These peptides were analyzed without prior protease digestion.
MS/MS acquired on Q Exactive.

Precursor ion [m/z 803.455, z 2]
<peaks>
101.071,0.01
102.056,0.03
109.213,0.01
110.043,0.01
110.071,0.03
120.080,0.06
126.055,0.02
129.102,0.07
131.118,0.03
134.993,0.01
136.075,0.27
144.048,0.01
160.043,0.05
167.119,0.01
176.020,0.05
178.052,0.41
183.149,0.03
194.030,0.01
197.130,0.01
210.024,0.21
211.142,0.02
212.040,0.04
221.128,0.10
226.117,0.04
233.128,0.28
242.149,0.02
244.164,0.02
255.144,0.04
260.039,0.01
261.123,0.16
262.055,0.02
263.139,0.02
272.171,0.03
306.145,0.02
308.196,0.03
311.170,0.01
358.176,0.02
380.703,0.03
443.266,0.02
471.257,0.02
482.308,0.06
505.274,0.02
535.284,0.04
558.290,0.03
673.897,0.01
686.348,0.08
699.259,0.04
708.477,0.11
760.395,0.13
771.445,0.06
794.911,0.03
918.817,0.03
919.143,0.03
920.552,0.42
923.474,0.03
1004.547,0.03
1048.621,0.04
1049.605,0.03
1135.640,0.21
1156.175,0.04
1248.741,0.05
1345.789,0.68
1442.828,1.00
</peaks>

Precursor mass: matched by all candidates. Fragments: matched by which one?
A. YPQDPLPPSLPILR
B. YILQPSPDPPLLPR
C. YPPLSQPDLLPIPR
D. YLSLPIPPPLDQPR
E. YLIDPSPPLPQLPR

YPPLSQPDLLPIPR, candidate C. Match counts for b and y ions: 3 for A, 2 for B, 14 for C, 2 for D and 3 for E.

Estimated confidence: confident, 99%
Fragment assignments:
imm(Q)	101.071
imm(Y)	136.075
PL-CO internal	183.149
PL internal	211.142
QP internal	226.117
a2	233.128
y2-NH3	255.144
b2	261.123
y2	272.171
PPL internal	308.196
b3	358.176
a4	443.266
b4	471.257
y4	482.308
b5	558.290
b6	686.348
y6	708.477
y8	920.552
y9	1048.621
y10	1135.640
y11	1248.741
y12	1345.789
y13	1442.828